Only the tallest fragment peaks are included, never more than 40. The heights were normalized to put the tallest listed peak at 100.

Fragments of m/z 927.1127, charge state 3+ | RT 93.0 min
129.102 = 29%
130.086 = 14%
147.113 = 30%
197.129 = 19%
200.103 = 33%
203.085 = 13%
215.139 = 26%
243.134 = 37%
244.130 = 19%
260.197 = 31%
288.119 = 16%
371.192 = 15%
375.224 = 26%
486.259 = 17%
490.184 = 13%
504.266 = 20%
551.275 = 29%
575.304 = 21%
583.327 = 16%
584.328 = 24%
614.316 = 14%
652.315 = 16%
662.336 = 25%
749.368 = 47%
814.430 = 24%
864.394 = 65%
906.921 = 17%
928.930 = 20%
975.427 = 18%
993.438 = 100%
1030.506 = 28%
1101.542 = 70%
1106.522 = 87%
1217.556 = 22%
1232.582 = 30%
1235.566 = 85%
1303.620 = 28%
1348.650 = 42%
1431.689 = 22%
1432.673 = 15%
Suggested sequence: DKIEQSLSEAMAQLEIEDSSAEDLK
Confidence: 0.99
Modifications: none
Elemental formula: C115H191N29O48S
Matched intensity: 90%
Backbone bonds with an ion: 20 of 24
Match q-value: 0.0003
Observed mass: 2778.316 Da
Identified fragments: y1 (147.113); y2 (260.197); y3 (375.224); y4 (504.266); y5 (575.304); y6 (662.336); y7 (749.368); y8 (864.394); y9 (993.438); y10 (1106.522); y11 (1235.566); y12 (1348.650); b2 (244.130); b4 (486.259); b5 (614.316); b7 (814.430); b9 (1030.506); b10 (1101.542); b10(2+) (551.275); b11 (1232.582); b12 (1303.620); b12(2+) (652.315); b13 (1431.689); y1-18 (129.102); y1-17 (130.086); y9-18 (975.427); y11-18 (1217.556); internal AQ (200.103); internal AM (203.085); internal IE-28 (215.139); internal IE (243.134); internal SEA (288.119); internal IEQ (371.192)

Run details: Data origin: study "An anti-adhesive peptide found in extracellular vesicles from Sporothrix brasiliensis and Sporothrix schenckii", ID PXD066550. The sample material stems from Sporothrix sp. Extracellular vesicles were isolated from two sporotrichosis agents, Sporothrix brasiliensis and Sporothrix schenckii, grown on solid medium, and their protein cargo was characterised by label-free proteomics to find shared and species-specific components. Three biological replicates per species were run, mostly in technical duplicate. Digested with trypsin. The fragmentation method was HCD, and the measurements were made on Orbitrap Exploris 480.